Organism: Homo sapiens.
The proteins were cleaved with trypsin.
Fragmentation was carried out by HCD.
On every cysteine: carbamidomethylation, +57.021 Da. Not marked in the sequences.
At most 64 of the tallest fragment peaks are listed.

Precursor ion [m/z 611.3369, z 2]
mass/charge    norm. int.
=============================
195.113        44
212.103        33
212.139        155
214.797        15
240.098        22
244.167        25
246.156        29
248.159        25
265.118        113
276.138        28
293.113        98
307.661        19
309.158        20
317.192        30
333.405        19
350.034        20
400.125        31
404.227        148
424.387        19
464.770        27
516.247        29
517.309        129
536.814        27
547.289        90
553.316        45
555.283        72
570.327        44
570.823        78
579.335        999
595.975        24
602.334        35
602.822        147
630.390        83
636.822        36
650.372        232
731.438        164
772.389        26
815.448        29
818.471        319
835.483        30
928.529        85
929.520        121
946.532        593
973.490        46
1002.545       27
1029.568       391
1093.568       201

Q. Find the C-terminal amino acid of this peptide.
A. Residue: arginine (R).

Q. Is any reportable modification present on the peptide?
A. Yes. What should be reported: oxidation on M2.

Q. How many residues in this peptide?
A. Number of residues: 11.

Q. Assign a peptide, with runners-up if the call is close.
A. KM[Oxidation]QSTLISAAR
Reliability: 99%

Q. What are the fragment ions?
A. {"246.156": "y2", "317.192": "y3", "404.227": "y4", "517.309": "y5", "630.390": "y6", "731.438": "y7", "818.471": "y8", "946.532": "y9", "1093.568": "y10", "547.289": "y10^2", "276.138": "b2", "928.529": "y9-H2O", "464.770": "y9-H2O^2", "1029.568": "y10-CH4SO", "212.139": "b2-CH4SO", "579.335": "precursor-CH4SO^2", "602.334": "precursor-H2O^2", "602.822": "precursor-NH3^2"}

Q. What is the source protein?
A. DNA mismatch repair protein Msh2 (MSH2, P43246), residues 491 to 501.

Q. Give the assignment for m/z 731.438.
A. m/z 731.438, ion y7, the last 7 residues (TLISAAR), charge 1+.

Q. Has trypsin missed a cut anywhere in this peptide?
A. Count: 1. Location: after K1.